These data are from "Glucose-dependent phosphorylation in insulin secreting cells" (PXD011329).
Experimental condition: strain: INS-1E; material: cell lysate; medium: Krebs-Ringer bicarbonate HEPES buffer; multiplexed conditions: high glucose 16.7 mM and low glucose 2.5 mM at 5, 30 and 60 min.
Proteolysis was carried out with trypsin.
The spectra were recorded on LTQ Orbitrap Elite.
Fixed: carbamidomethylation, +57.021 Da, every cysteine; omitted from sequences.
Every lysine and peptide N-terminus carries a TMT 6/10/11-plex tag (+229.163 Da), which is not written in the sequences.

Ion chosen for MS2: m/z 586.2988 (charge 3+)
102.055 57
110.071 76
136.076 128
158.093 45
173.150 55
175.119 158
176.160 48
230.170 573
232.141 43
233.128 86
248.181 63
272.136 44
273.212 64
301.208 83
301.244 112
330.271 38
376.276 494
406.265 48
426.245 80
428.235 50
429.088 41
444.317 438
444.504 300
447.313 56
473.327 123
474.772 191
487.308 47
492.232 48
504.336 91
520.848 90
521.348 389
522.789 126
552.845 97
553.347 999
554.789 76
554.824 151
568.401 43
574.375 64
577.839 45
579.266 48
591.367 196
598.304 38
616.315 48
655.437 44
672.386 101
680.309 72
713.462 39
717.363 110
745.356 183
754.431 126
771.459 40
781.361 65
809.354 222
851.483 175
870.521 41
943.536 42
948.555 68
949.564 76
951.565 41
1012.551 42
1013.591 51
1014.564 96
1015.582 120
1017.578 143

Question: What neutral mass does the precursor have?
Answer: (m/z − 1.00728) × 3 = 1755.875 Da.

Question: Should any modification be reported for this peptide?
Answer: Yes, the following: oxidation on M1.

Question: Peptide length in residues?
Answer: Residues: 11.

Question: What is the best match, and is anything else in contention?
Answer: M[Oxidation]DSTEPPYSQK
Confidence: 99%
Lower-ranked matches: nothing close

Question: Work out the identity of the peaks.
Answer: 102.055 immonium E | 136.076 immonium Y | 230.170 tag ion | 376.276 y1 | 426.245 y5++ | 428.235 b2-CH4SO | 474.772 y6++ | 487.308 y2-NH3 | 492.232 b2 | 504.336 y2 | 579.266 b3 | 591.367 y3 | 616.315 b4-CH4SO | 680.309 b4 | 745.356 b5-CH4SO | 754.431 y4 | 781.361 a5 | 809.354 b5 | 851.483 y5

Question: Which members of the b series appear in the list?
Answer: b2, b3, b4 and b5.

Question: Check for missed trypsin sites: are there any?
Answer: None present.

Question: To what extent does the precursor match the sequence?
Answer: Against the calculated m/z of 586.2991, the error is -0.5 ppm.